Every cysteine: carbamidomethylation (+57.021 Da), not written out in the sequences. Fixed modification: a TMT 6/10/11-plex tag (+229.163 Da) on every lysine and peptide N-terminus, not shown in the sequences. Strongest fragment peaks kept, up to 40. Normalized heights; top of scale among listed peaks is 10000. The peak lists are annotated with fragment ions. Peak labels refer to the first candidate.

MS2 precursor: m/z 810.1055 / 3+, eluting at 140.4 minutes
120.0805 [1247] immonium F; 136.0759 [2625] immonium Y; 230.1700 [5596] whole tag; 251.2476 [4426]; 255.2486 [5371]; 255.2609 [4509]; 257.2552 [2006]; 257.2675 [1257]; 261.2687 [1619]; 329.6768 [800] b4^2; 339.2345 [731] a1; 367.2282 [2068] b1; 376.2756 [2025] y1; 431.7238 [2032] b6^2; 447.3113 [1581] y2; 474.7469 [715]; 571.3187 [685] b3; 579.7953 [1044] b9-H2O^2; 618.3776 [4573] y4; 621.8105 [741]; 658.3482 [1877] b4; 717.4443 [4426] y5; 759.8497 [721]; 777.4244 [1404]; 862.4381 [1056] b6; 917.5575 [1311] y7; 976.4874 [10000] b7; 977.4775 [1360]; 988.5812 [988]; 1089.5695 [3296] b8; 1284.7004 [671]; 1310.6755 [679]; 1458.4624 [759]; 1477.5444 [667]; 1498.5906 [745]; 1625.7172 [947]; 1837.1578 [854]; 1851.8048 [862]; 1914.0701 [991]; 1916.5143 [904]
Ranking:
  HFGSFGNLSTYASIVGNAK | 99%
Mass error: -0.2 ppm
Intensity explained: 59%
Bonds covered: 11 of 18
Protein: Hemoglobin subunit epsilon 1 (A0A3Q2GKV3)
Position in protein: 42-60
Taxon: Cyprinodon variegatus
Observed mass: 2427.295 Da

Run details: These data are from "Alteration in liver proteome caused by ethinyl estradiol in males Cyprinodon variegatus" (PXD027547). Origin (species): Cyprinodon variegatus. Sample conditions: run type: fraction series; material: liver; sex: male; TMT mix: 5 ethinyl estradiol 100 ng/L pools and 5 solvent control (DMSO) pools; time: 7 days exposure. Cleavage enzyme: trypsin. Acquired on LTQ Orbitrap Elite.